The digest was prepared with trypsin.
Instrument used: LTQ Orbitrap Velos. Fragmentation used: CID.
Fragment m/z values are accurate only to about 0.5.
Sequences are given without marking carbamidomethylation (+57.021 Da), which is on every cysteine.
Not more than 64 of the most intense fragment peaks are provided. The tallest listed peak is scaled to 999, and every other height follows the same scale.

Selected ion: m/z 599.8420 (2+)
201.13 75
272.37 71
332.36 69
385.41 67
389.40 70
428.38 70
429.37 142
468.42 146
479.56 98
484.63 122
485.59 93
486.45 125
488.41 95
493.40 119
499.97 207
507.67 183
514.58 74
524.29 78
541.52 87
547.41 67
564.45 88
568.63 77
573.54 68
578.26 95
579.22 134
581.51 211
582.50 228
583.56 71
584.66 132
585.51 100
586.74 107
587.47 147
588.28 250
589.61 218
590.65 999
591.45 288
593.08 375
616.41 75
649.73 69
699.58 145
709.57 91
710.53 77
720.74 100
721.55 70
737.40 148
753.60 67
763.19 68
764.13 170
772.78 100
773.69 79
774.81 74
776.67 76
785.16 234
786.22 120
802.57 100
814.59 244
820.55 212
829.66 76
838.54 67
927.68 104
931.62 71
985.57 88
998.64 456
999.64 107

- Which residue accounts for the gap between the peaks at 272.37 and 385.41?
  The spacing of 113.04 matches leucine or isoleucine (L/I), whose residue mass is 113.08.

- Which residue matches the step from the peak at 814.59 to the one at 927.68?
  The gap equals 113.09 and corresponds to leucine or isoleucine (L/I), which has a residue mass of 113.08.

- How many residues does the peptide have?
  Length: 11 residues.

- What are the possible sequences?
  TVALDGTLFQK[Label:13C(6)]
Probability: 99%
Lower-ranked matches: none close

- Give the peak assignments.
  428.38 y3, 541.52 y4, 699.58 y6, 814.59 y7, 927.68 y8, 998.64 y9, 499.97 y9++, 201.13 b2, 272.37 b3, 385.41 b4, 753.60 b8-H2O, 590.65 prec-H2O++, 999.64 y9 isotope